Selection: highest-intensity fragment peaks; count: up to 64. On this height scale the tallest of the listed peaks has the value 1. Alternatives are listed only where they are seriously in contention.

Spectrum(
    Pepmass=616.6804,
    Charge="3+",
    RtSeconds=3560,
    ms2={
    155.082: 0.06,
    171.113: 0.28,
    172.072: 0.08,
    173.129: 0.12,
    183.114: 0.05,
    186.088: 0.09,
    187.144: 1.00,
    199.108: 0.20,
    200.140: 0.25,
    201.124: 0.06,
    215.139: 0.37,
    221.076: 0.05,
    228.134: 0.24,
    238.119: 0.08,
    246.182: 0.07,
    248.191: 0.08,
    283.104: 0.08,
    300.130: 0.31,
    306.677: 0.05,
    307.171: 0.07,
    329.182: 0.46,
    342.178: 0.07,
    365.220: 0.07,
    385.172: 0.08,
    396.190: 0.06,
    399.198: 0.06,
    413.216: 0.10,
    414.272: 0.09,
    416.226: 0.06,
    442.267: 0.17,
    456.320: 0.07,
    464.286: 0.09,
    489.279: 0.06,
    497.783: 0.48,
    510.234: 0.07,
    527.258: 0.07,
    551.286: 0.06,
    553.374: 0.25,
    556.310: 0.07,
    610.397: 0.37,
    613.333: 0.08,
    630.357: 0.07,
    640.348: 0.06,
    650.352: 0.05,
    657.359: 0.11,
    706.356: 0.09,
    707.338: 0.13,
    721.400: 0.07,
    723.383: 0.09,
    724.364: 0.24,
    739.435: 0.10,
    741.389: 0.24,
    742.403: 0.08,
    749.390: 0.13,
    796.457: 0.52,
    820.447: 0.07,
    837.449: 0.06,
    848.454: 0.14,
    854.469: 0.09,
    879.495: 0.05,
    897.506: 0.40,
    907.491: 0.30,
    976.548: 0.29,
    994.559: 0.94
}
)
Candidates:
1. TLNINGQIPTGEGPPLVK (confidence 0.99)
Modified residues: none | Error: +2.2 ppm | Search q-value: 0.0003 | Protein: Protein 4.1 (EPB41, P11171) | Protein positions: 716-733 | Species: Homo sapiens | Measured neutral mass: 1847.019 Da
Explained peaks: 246.182 y2+ | 456.320 y4+ | 553.374 y5+ | 610.397 y6+ | 739.435 y7+ | 796.457 y8+ | 897.506 y9+ | 994.559 y10+ | 497.783 y10++ | 215.139 b2+ | 329.182 b3+ | 442.267 b4+ | 556.310 b5+ | 613.333 b6+ | 741.389 b7+ | 854.469 b8+ | 879.495 y9-H2O+ | 976.548 y10-H2O+ | 723.383 b7-H2O+ | 724.364 b7-NH3+ | 837.449 b8-NH3+ | 187.144 a2+ | 414.272 a4+ | 155.082 GP internal | 171.113 PT-CO internal | 172.072 NG internal | 186.088 GQ internal | 199.108 PT internal | 200.140 LN-CO internal | 228.134 LN internal | 300.130 NGQ internal | 342.178 NIN internal | 365.220 GPPL internal | 385.172 PTGE internal | 399.198 NING internal | 413.216 INGQ internal

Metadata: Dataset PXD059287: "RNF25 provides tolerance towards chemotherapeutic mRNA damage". Taxon: Homo sapiens. Sample conditions: strain: HAP1; material: cells; dose: 5 µM; time: 4 hours; extract: diGly (ubiquitin remnant) peptide enrichment. The peptides come from proteins digested with trypsin. MS instrument: Q Exactive Plus | fragmentation: HCD.